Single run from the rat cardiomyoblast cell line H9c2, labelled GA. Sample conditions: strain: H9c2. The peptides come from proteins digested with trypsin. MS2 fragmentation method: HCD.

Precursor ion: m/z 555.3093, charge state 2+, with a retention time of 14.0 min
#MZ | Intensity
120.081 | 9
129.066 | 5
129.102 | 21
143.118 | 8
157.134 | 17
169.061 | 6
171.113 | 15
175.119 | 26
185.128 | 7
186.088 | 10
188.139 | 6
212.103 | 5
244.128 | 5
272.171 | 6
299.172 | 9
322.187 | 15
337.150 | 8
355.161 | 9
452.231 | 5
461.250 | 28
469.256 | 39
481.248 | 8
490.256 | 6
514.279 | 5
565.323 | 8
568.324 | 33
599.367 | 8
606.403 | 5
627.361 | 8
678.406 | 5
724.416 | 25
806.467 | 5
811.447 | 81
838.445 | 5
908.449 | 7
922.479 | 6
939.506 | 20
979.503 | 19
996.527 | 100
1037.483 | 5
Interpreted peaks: y1 (175.119) | y5 (627.361) | y6 (724.416) | y7 (811.447) | b2 (186.088) | b3 (299.172) | b2-NH3 (169.061)
Peptide matches:
#1 QGLSPQRPAR	likely
#2 LGGEREPVPR	long shot
Different peptides fit this precursor.